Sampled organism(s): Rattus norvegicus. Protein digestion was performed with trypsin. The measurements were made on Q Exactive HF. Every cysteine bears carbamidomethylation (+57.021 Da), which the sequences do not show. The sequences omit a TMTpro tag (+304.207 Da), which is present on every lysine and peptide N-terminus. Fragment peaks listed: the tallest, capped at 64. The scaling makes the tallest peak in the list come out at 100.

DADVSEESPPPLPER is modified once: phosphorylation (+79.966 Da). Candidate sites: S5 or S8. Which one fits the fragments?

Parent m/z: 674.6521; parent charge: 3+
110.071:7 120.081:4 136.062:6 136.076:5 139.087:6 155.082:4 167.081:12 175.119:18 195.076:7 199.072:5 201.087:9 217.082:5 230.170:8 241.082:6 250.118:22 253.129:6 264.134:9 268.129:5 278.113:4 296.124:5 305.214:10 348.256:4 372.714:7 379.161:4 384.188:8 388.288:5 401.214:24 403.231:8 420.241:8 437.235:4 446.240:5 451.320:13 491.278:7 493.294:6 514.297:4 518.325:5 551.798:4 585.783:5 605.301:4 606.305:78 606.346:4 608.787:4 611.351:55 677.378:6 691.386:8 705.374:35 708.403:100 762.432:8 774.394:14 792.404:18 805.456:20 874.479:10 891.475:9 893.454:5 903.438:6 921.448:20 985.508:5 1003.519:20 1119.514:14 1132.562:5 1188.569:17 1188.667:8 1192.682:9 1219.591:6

The position is S8, as in DADVSEES[Phospho]PPPLPER. When tested against b5 at 792.404 and b6 at 921.448, the placement at S8 holds and the placement at S5 does not.

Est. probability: 0.99
Annotation: 175.119 (y1) | 199.072 (SE-H2O internal) | 217.082 (SE internal) | 305.214 (tag ion) | 384.188 (y3-NH3) | 401.214 (y3) | 403.231 (y7^2+) | 420.241 (b1) | 491.278 (b2) | 514.297 (y4) | 606.305 (b3) | 611.351 (y5) | 677.378 (a4) | 705.374 (b4) | 708.403 (y6) | 774.394 (b5-H2O) | 792.404 (b5) | 805.456 (y7) | 874.479 (y8-H3PO4) | 893.454 (a6) | 903.438 (b6-H2O) | 921.448 (b6) | 1003.519 (y9-H3PO4) | 1119.514 (b8-H3PO4) | 1132.562 (y10-H3PO4) | 1219.591 (y11-H3PO4)